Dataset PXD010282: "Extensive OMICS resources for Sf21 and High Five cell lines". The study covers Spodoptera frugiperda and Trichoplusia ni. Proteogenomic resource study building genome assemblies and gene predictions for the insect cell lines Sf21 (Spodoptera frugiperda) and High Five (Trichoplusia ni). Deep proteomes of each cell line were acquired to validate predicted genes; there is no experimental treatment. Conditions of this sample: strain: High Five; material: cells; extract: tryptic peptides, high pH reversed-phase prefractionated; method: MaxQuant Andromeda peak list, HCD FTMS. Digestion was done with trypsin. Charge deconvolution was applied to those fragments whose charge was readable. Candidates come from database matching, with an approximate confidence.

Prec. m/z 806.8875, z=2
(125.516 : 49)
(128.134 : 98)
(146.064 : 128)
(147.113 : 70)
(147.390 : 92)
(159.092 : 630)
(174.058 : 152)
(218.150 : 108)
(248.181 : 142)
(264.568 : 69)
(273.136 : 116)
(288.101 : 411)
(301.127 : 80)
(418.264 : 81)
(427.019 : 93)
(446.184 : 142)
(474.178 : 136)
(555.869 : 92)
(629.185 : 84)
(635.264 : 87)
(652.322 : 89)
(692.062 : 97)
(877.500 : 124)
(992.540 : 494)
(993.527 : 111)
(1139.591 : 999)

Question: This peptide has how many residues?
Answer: Residues: 14.

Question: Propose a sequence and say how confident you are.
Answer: [Acetyl]-MNWFDTSGLTSLAK
Certainty: 99%
Not ruled out: nothing close

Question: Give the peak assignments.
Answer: 146.06 is a1; 147.11 is y1; 159.09 is Imm-W; 174.06 is b1; 218.15 is y2; 273.14 is int NW-CO; 288.10 is b2; 301.13 is int NW; 418.26 is y4; 446.18 is a3; 474.18 is b3; 877.50 is y9; 1139.59 is y11

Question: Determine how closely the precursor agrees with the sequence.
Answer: Error +0.1 ppm vs. calculated m/z 806.8874.